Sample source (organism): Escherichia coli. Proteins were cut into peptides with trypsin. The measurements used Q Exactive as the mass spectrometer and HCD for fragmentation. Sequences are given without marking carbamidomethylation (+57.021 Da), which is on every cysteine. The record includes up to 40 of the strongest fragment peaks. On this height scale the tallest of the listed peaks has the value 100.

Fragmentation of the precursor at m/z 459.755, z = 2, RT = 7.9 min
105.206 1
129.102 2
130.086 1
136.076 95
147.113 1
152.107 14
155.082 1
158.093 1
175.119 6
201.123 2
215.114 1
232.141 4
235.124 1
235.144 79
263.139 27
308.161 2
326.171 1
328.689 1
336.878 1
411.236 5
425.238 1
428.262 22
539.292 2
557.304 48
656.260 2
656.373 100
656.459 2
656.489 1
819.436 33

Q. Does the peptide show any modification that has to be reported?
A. Yes: crotonylation on K5.

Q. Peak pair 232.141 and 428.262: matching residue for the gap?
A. The gap equals 196.121 and corresponds to lysine (K) with crotonylation, which has a residue mass of 196.121.

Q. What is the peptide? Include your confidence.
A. VYVEK(+68.03)GR (0.99)

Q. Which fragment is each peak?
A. Imm-Y = 136.076, y1-NH3 = 158.093, y1 = 175.119, y2-NH3 = 215.114, y2 = 232.141, a2 = 235.144, b2 = 263.139, int(EK(+68.03)-H2O) = 308.161, int(EK(+68.03)) = 326.171, y5^2+ = 328.689, y3-NH3 = 411.236, int(VEK(+68.03)) = 425.238, y3 = 428.262, y4-H2O = 539.292, y4 = 557.304, y5 = 656.373, y6 = 819.436

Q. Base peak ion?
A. m/z 656.373 is y5: the last 5 residues (VEKGR), charge 1+.

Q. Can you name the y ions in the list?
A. y1, y2, y3, y4, y5 and y6.

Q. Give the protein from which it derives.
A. DNA-directed RNA polymerase subunit beta (rpoB, P0A8V4), residues 261 to 267.